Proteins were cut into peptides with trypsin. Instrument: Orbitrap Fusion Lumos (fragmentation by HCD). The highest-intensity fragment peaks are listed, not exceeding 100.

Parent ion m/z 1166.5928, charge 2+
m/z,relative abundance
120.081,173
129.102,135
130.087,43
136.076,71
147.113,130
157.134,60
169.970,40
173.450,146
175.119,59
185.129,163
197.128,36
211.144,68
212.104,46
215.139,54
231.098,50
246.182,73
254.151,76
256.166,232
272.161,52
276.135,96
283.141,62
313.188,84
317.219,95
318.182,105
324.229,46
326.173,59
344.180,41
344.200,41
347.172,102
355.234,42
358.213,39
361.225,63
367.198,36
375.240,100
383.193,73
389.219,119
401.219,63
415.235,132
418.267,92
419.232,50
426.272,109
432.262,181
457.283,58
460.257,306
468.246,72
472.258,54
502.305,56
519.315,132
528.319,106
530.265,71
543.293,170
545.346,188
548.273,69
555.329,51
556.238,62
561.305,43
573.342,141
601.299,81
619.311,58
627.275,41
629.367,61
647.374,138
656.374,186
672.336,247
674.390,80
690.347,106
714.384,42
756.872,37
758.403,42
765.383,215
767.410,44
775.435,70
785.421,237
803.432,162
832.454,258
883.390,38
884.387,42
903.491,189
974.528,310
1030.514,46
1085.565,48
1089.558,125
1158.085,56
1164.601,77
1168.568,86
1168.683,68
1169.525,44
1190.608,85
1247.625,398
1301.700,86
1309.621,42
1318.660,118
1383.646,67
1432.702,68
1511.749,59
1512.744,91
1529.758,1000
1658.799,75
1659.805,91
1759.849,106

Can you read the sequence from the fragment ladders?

Given a precursor m/z of 1166.5928 and a charge of 2+, the neutral mass equals 2331.171 Da.

Start at 19.018 (water plus a proton) and follow the y series from the C-terminus:
y1 147.113: +128.095 = K
y2 246.182: +99.069 = V
y3 317.219: +71.037 = A
y4 418.267: +101.048 = T
y5 519.315: +101.048 = T
y6 647.374: +128.059 = Q
y7 775.435: +128.061 = Q
y8 832.454: +57.019 = G
y9 903.491: +71.037 = A
y10 974.528: +71.037 = A
y11 1089.558: +115.030 = D
y12 1190.608: +101.050 = T
y13 1247.625: +57.017 = G
y14 1318.660: +71.035 = A
y15 1432.702: +114.042 = N
y16 1529.758: +97.056 = P
y17 1658.799: +129.041 = E
y18 1759.849: +101.050 = T
Whole peptide (MH+) minus the last y ion: 572.33 = a stretch of undetermined residues

b fragments, read from the N-terminus, starting with one proton (1.007):
b2 185.129: +184.122 = possibly A + L/I
b3 256.166: +71.037 = A
b5 460.257: +204.091 = possibly F + G
b6 573.342: +113.085 = L/I
b7 674.390: +101.048 = T
b8 803.432: +129.042 = E
b(n) 1085.565: +282.133 = a stretch of undetermined residues

Sequence with mass gaps: <gap 184.122>A<gap 204.091>LTEPNAGTDAAGQQTTAVK. Leu and Ile weigh the same, so both are written L.

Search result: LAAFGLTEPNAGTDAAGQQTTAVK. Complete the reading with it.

LA weighs 184.121, for the gap of 184.122.
FG weighs 204.090, for the gap of 204.091.
Whole peptide: calculated 2331.171 Da, measured 2331.171.

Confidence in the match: 0.99
Matched peaks: 1529.758: y16, 1247.625: y13, 974.528: y10, 460.257: b5, 832.454: y8, 785.421: b8-H2O, 256.166: b3, 765.383: y16++, 903.491: y9, 545.346: a6, 656.374: b7-H2O, 432.262: a5, 120.081: Imm-F, 185.129: b2, 803.432: b8, 573.342: b6, 647.374: y6, 129.102: y1-H2O, 519.315: y5, 147.113: y1, 1089.558: y11, 389.219: int. AFGL, 1318.660: y14, 1759.849: y18, 318.182: int. FGL, 347.172: int. AAFG, 276.135: int. AFG, 317.219: y3, 418.267: y4, 1659.805: y17 13C, 1512.744: y16-NH3, 1190.608: y12, 674.390: b7, 254.151: int. GLT-H2O, 1658.799: y17, 246.182: y2, 775.435: y7, 1432.702: y15, 283.141: int. PNA, 556.238: int. PNAGTD, 629.367: y6-H2O, 157.134: a2, 326.173: int. LTE-H2O, 1511.749: y16-H2O, 1158.085: prec-NH3++, 215.139: int. LT, 272.161: int. GLT, 555.329: b6-H2O, 419.232: int. FGLT, 231.098: int. TE, 1085.565: b11, 212.104: int. PN, 130.087: y1-NH3, 758.403: y7-NH3, 344.180: int. LTE, 756.872: y16-NH3++, 197.128: int. LT-H2O